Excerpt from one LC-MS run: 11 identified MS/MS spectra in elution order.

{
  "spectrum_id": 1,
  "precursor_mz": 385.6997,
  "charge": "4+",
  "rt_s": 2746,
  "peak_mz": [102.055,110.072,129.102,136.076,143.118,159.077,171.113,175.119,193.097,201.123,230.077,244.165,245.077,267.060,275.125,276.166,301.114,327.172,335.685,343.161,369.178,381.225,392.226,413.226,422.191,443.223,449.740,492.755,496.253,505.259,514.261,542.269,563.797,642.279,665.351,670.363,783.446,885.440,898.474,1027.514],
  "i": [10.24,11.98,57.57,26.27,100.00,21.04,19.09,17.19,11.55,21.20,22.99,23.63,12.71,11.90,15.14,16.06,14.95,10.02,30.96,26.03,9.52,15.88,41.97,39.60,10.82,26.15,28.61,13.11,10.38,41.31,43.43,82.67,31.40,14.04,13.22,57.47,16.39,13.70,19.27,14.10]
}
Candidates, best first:
#1 INDAVEDIKEHTR (near certain, 99%)
Modifications: none | Calculated monoisotopic mass: 1538.7689 Da | Mass error: +0.5 ppm | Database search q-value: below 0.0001
Peaks accounted for: 175.119 [y1 +R]; 276.166 [y2 +T]; 413.226 [y3 +H]; 542.269 [y4 +E]; 670.363 [y5 +K]; 335.685 [y5^2+]; 783.446 [y6 +I]; 392.226 [y6^2+]; 898.474 [y7 +D]; 449.740 [y7^2+]; 1027.514 [y8 +E]; 514.261 [y8^2+]; 563.797 [y9^2+ +V]; 343.161 [b3 +IND]; 327.172 [y5-NH3^2+]; 505.259 [y8-H2O^2+]; 143.118 [int. AV-CO]; 171.113 [int. AV]; 230.077 [int. ND]; 245.077 [int. ED]; 301.114 [int. NDA]; 496.253 [int. KEHT]; 102.055 [Imm-E]; 110.072 [Imm-H]

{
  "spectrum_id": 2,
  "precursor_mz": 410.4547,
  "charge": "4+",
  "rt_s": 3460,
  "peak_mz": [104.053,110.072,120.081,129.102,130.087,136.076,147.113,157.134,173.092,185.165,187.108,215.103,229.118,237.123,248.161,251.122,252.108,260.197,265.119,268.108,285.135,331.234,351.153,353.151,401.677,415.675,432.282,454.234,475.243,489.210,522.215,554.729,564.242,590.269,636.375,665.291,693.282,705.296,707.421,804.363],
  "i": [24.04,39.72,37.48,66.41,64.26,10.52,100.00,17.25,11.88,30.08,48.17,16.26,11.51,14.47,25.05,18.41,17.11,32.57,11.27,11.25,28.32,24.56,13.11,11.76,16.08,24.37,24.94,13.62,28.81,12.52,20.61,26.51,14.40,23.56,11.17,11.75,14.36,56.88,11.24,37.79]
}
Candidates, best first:
#1 MFHEYRDEVTALK (near certain, 99%)
Modifications: none | Calculated monoisotopic mass: 1637.7872 Da | Mass error: +1.5 ppm | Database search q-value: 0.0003 | From protein: DUF465 domain-containing protein (HCBAA847_2110, A0AAI8QHS5)
Peaks accounted for: 147.113 [y1 +K]; 260.197 [y2 +L]; 331.234 [y3 +A]; 432.282 [y4 +T]; 454.234 [y11^3+]; 554.729 [b8^2+]; 129.102 [y1-H2O]; 130.087 [y1-NH3]; 251.122 [a2]; 173.092 [int. TA]; 229.118 [int. EV]; 285.135 [int. FH]; 564.242 [int. EYRD]; 104.053 [Imm-M]; 110.072 [Imm-H]; 120.081 [Imm-F]; 136.076 [Imm-Y]

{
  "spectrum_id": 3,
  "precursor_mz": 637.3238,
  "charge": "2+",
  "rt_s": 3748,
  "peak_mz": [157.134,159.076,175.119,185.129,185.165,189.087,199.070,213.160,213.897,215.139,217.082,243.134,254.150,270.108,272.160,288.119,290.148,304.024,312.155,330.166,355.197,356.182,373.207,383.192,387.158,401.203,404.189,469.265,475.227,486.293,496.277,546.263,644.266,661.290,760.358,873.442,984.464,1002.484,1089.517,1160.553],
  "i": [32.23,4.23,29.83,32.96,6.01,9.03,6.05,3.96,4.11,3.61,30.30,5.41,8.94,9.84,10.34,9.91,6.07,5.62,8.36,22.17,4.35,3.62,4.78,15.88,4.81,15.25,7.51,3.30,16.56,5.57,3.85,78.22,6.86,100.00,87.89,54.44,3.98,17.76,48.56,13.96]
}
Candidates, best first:
#1 LASELVDAANDR (near certain, 99%)
Modifications: none | Calculated monoisotopic mass: 1272.6310 Da | Mass error: +1.6 ppm | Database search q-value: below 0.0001 | From protein: Small ribosomal subunit protein uS7 (rpsG, A0AAI8MPA9)
Peaks accounted for: 175.119 [y1 +R]; 290.148 [y2 +D]; 404.189 [y3 +N]; 475.227 [y4 +A]; 546.263 [y5 +A]; 661.290 [y6 +D]; 760.358 [y7 +V]; 873.442 [y8 +L]; 1002.484 [y9 +E]; 1089.517 [y10 +S]; 1160.553 [y11 +A]; 185.129 [b2 +LA]; 272.160 [b3 +S]; 401.203 [b4 +E]; 387.158 [y3-NH3]; 644.266 [y6-NH3]; 254.150 [b3-H2O]; 383.192 [b4-H2O]; 496.277 [b5-H2O]; 157.134 [a2]; 373.207 [a4]; 159.076 [int. AS]; 185.165 [int. LV-CO]; 189.087 [int. SE-CO]; 199.070 [int. SE-H2O]; 213.160 [int. LV]; 215.139 [int. EL-CO]; 217.082 [int. SE]; 243.134 [int. EL]; 270.108 [int. ASE-H2O]; 288.119 [int. ASE]; 312.155 [int. SEL-H2O]; 330.166 [int. SEL]

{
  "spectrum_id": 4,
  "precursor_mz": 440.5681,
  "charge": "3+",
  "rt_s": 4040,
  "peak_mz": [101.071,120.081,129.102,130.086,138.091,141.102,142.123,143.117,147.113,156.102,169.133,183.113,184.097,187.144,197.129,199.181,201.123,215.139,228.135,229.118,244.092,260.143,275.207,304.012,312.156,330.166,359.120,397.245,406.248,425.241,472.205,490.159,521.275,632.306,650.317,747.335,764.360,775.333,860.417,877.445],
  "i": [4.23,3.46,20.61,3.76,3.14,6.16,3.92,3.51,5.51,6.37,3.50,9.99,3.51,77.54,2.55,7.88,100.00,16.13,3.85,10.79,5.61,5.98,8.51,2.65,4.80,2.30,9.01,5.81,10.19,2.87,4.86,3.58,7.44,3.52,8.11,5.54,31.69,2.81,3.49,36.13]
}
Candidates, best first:
#1 DLTIINEDMKK (near certain, 99%)
Modifications: none | Calculated monoisotopic mass: 1318.6803 Da | Mass error: +1.7 ppm | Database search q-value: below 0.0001 | From protein: Methyl-accepting chemotaxis protein (HCBAA847_1288, A0AAI8MNK5)
Peaks accounted for: 147.113 [y1 +K]; 275.207 [y2 +K]; 406.248 [y3 +M]; 521.275 [y4 +D]; 650.317 [y5 +E]; 764.360 [y6 +N]; 877.445 [y7 +I]; 229.118 [b2 +DL]; 330.166 [b3 +T]; 129.102 [y1-H2O]; 130.086 [y1-NH3]; 632.306 [y5-H2O]; 747.335 [y6-NH3]; 860.417 [y7-NH3]; 312.156 [b3-H2O]; 425.241 [b4-H2O]; 201.123 [a2]; 187.144 [int. LT-CO]; 197.129 [int. LT-H2O]; 215.139 [int. LT]; 228.135 [int. IN]; 244.092 [int. NE]; 260.143 [int. MK]; 359.120 [int. NED]; 472.205 [int. INED]; 490.159 [int. NEDM]

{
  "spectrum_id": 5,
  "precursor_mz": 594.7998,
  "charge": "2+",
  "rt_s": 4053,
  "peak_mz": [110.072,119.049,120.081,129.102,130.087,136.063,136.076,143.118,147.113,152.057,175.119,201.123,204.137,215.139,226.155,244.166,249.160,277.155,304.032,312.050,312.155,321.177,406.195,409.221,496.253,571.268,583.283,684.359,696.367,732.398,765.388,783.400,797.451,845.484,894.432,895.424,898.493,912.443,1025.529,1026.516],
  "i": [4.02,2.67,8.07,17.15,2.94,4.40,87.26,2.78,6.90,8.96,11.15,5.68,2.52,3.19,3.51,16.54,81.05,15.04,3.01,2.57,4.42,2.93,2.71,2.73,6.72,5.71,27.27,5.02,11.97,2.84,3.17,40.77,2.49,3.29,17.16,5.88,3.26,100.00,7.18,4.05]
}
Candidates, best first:
#1 YIESLSSYAR (near certain, 99%)
Modifications: none | Calculated monoisotopic mass: 1187.5823 Da | Mass error: +2.3 ppm | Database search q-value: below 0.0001 | From protein: UvrABC system protein A (uvrA, A0AAI8MLP9)
Peaks accounted for: 175.119 [y1 +R]; 409.221 [y3 +YA]; 496.253 [y4 +S]; 583.283 [y5 +S]; 696.367 [y6 +L]; 783.400 [y7 +S]; 912.443 [y8 +E]; 1025.529 [y9 +I]; 277.155 [b2 +YI]; 406.195 [b3 +E]; 765.388 [y7-H2O]; 894.432 [y8-H2O]; 895.424 [y8-NH3]; 249.160 [a2]; 201.123 [int. SL]; 136.076 [Imm-Y]
Likely also present: YNDLLSYSSK [z=2] - 147.113 [y1]; 321.177 [y3]; 571.268 [y5]; 684.359 [y6]; 1026.516 [y9]

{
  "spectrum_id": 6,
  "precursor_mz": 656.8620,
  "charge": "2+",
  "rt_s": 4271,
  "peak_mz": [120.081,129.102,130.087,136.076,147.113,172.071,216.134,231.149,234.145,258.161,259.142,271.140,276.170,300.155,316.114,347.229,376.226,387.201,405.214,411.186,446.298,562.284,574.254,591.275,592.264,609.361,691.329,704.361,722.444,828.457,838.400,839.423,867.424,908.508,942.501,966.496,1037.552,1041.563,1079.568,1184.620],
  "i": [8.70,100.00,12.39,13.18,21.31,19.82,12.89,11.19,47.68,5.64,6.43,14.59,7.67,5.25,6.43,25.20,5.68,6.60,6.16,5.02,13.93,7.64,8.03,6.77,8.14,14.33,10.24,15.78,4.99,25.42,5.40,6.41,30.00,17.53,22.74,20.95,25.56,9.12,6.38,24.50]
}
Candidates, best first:
#1 KFEGEIYVLSK (near certain, 99%)
Modifications: none | Calculated monoisotopic mass: 1311.7075 Da | Mass error: +1.5 ppm | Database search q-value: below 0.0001 | From protein: Elongation factor Tu (tuf, A0AAI8QHM7)
Peaks accounted for: 147.113 [y1 +K]; 234.145 [y2 +S]; 347.229 [y3 +L]; 446.298 [y4 +V]; 609.361 [y5 +Y]; 722.444 [y6 +I]; 908.508 [y8 +GE]; 1037.552 [y9 +E]; 1184.620 [y10 +F]; 276.170 [b2 +KF]; 405.214 [b3 +E]; 591.275 [b5 +GE]; 704.361 [b6 +I]; 867.424 [b7 +Y]; 966.496 [b8 +V]; 1079.568 [b9 +L]; 129.102 [y1-H2O]; 130.087 [y1-NH3]; 216.134 [y2-H2O]; 258.161 [b2-H2O]; 259.142 [b2-NH3]; 387.201 [b3-H2O]; 574.254 [b5-NH3]; 300.155 [int. GEI]; 316.114 [int. EGE]; 376.226 [int. IYV]; 120.081 [Imm-F]; 136.076 [Imm-Y]

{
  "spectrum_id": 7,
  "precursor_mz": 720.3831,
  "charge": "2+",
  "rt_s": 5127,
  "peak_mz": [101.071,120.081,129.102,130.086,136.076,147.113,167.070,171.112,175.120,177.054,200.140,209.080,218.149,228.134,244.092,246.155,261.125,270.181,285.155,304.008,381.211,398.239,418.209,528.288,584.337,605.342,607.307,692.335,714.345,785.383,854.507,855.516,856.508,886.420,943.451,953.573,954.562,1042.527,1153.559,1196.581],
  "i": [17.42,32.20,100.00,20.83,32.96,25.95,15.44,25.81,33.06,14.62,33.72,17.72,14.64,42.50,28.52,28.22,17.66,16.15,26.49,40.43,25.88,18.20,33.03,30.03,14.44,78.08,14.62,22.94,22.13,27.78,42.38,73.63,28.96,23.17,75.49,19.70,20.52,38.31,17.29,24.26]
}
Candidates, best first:
#1 IGVQVGTAGEFYAK (near certain, 99%)
Modifications: none | Calculated monoisotopic mass: 1438.7456 Da | Mass error: +4.2 ppm | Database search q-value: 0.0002
Peaks accounted for: 147.113 [y1 +K]; 218.149 [y2 +A]; 381.211 [y3 +Y]; 528.288 [y4 +F]; 714.345 [y6 +GE]; 785.383 [y7 +A]; 886.420 [y8 +T]; 943.451 [y9 +G]; 1042.527 [y10 +V]; 171.112 [b2 +IG]; 270.181 [b3 +V]; 398.239 [b4 +Q]; 129.102 [y1-H2O]; 130.086 [y1-NH3]; 200.140 [y2-H2O]; 1153.559 [y11-NH3]; 285.155 [int. GVQ]; 101.071 [Imm-Q]; 120.081 [Imm-F]; 136.076 [Imm-Y]

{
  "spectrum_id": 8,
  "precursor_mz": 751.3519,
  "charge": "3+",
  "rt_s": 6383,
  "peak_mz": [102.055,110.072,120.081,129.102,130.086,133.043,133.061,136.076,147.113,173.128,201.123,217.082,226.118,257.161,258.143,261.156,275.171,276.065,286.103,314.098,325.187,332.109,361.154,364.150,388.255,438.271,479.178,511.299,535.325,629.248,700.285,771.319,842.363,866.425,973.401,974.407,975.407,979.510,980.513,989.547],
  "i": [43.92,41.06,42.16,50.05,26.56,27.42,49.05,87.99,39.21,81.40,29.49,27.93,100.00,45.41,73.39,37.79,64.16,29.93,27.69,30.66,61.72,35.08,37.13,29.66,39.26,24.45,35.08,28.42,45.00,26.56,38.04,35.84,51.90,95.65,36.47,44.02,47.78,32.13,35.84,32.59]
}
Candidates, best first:
#1 DC[Carbamidomethyl]TQC[Carbamidomethyl]QDELLHILDLHNK (very likely, 90%)
Modifications: carbamidomethylation on C2 and carbamidomethylation on C5 | Calculated monoisotopic mass: 2251.0362 Da | Mass error: -1.0 ppm | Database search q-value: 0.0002 | From protein: Alkyl hydroperoxide reductase subunit C/ Thiol specific antioxidant domain-containing protein (HCBAA847_0350, A0AAI8MME1)
Peaks accounted for: 147.113 [y1 +K]; 261.156 [y2 +N]; 511.299 [y4 +LH]; 989.547 [y8]; 276.065 [b2 +DC[Carbamidomethyl]]; 129.102 [y1-H2O]; 130.086 [y1-NH3]; 102.055 [Imm-E]; 110.072 [Imm-H]; 133.043 [Imm-C(cam)]
Likely also present: SIC[Carbamidomethyl]MHAAAMKPQVLSYTELDSEFIQK [z=4] - 201.123 [b2]; 275.171 [y2]; 361.154 [b3]; 388.255 [y3]; 535.325 [y4]; 842.363 [b8]; 866.425 [y7]; 973.401 [b9]; 979.510 [y8]

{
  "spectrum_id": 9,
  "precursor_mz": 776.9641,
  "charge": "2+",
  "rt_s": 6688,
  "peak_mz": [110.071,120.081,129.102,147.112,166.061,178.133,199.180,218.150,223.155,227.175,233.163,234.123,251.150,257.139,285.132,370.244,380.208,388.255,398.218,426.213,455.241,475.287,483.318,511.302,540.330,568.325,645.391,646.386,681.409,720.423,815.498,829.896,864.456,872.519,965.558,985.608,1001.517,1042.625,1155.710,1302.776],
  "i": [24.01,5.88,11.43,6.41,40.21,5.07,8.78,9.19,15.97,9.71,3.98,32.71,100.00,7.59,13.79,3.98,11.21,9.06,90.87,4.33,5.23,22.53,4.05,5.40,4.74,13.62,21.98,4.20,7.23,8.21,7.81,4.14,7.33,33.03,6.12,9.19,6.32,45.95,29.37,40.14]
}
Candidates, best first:
#1 IHFIGIGGIGISGLAK (near certain, 99%)
Modifications: none | Calculated monoisotopic mass: 1551.9137 Da | Mass error: -0.0 ppm | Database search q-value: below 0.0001 | From protein: UDP-N-acetylmuramate--L-alanine ligase (murC, A0AAI8MPB9)
Peaks accounted for: 147.112 [y1 +K]; 218.150 [y2 +A]; 388.255 [y4 +GL]; 475.287 [y5 +S]; 645.391 [y7 +GI]; 815.498 [y9 +GI]; 872.519 [y10 +G]; 985.608 [y11 +I]; 1042.625 [y12 +G]; 1155.710 [y13 +I]; 1302.776 [y14 +F]; 720.423 [y15^2+ +H]; 251.150 [b2 +IH]; 398.218 [b3 +F]; 511.302 [b4 +I]; 568.325 [b5 +G]; 681.409 [b6 +I]; 965.558 [b10]; 129.102 [y1-H2O]; 370.244 [y4-H2O]; 380.208 [b3-H2O]; 223.155 [a2]; 540.330 [a5]; 257.139 [int. HF-CO]; 285.132 [int. HF]; 455.241 [int. HFIG]; 110.071 [Imm-H]; 120.081 [Imm-F]

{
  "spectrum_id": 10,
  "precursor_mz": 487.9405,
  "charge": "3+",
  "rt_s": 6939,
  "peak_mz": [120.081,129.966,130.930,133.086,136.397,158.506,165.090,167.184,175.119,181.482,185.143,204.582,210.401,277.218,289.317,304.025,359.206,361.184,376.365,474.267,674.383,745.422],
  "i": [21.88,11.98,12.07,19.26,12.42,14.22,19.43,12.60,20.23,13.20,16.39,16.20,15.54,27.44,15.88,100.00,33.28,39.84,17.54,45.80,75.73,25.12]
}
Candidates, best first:
#1 FGSVVNIASIIGER (very likely, 90%)
Modifications: none | Calculated monoisotopic mass: 1460.7987 Da | Mass error: +0.6 ppm | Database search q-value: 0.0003 | From protein: 3-oxoacyl-[acyl-carrier-protein] reductase (fabG, A0AAI8MLH5)
Peaks accounted for: 175.119 [y1 +R]; 361.184 [y3 +GE]; 474.267 [y4 +I]; 674.383 [y6 +SI]; 745.422 [y7 +A]; 120.081 [Imm-F]

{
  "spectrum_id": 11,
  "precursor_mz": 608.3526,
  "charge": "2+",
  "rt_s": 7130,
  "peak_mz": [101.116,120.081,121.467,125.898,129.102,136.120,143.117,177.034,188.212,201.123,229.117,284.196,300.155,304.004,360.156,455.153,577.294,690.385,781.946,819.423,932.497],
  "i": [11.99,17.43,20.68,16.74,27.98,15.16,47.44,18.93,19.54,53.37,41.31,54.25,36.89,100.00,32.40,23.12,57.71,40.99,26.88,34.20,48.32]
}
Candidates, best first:
#1 GLLLELPDFAK (very likely, 90%)
Modifications: none | Calculated monoisotopic mass: 1214.6911 Da | Mass error: -0.4 ppm | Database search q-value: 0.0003 | From protein: Biotin sulfoxide reductase (bisC, A0AAI8MPH3)
Peaks accounted for: 577.294 [y5]; 690.385 [y6 +L]; 819.423 [y7 +E]; 932.497 [y8 +L]; 284.196 [b3 +GLL]; 129.102 [y1-H2O]; 201.123 [y2-NH3]; 143.117 [a2]; 360.156 [int. PDF]; 120.081 [Imm-F]

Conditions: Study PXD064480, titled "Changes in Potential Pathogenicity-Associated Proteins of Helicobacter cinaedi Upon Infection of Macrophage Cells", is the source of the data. Sample source (organism): Helicobacter cinaedi CCUG 18818 = ATCC BAA-847. Sample details: strain: ATCC BAA-847. The peptides result from digestion with trypsin. Note that the instrument was Q Exactive HF.